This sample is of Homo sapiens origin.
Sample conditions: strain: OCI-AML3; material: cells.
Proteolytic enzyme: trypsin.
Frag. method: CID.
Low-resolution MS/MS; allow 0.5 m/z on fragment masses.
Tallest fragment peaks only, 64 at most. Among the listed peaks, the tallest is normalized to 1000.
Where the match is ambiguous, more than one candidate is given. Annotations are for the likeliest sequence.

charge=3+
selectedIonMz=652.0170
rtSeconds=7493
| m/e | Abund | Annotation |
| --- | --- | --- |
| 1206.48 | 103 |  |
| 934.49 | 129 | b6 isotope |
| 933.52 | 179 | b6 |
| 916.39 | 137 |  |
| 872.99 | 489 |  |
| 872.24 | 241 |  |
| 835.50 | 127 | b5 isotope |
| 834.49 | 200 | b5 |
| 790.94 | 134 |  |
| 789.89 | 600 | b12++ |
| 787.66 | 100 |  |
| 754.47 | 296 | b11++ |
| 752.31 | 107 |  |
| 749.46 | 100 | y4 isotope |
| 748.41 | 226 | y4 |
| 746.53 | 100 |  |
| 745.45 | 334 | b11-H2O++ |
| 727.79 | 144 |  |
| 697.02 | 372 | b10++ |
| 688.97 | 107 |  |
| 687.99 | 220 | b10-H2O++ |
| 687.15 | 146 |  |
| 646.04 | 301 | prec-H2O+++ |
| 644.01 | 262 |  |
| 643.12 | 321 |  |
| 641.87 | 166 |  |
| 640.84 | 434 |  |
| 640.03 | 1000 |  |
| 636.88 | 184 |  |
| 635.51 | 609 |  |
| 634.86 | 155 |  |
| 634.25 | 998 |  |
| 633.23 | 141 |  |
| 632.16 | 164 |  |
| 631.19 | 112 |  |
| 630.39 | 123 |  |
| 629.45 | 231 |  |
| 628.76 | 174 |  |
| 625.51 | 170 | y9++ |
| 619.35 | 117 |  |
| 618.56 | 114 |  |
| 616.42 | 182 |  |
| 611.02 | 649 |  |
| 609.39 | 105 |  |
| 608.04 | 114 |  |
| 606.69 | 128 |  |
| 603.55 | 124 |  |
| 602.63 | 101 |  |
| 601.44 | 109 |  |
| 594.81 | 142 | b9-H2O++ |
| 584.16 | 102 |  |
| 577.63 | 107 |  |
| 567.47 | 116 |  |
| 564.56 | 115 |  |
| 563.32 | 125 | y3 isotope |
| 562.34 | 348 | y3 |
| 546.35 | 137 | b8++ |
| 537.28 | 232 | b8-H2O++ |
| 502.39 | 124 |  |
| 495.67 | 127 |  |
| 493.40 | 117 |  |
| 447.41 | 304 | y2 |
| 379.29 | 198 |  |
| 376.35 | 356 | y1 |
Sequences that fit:
- [TMT6plex]-LQFSEVGTDWDAK[TMT6plex] (prob. 99%)
Formula: C83[13C]8H138N18[15N]2O27; Monoisotopic mass: 1953.0249 Da; Error: +2.2 ppm; Protein match: Xylosyltransferase 1 (XYLT1, Q86Y38); Position in protein: 737-749; Observed mass: 1953.029 Da